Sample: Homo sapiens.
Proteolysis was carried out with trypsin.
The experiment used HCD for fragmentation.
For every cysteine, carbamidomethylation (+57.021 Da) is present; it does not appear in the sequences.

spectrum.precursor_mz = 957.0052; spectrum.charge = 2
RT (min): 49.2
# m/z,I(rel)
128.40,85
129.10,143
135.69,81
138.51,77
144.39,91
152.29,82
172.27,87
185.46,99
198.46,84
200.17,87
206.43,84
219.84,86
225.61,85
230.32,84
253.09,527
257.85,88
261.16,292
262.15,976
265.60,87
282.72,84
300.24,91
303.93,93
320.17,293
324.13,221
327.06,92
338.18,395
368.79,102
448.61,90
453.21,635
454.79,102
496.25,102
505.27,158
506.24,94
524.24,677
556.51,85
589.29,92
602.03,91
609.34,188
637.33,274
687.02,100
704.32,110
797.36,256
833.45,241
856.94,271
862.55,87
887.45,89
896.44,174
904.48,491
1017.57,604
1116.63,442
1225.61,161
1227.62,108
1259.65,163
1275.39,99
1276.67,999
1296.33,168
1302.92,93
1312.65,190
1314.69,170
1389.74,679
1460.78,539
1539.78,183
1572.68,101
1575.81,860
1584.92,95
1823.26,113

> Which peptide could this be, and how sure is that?
SLHDALCVLAQTVKDSR
Posterior probability: 99%

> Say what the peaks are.
y2 (262.15), y4 (505.27), y7 (833.45), y8 (904.48), y9 (1017.57), y10 (1116.63), y11 (1276.67), y12 (1389.74), y13 (1460.78), y14 (1575.81), y15^2 (856.94), b3 (338.18), b4 (453.21), b5 (524.24), b6 (637.33), b7 (797.36), y8-NH3 (887.45), y11-NH3 (1259.65), b3-H2O (320.17), b5-H2O (506.24), b9-H2O^2 (496.25), a6 (609.34), int HD (253.09), int HDA (324.13)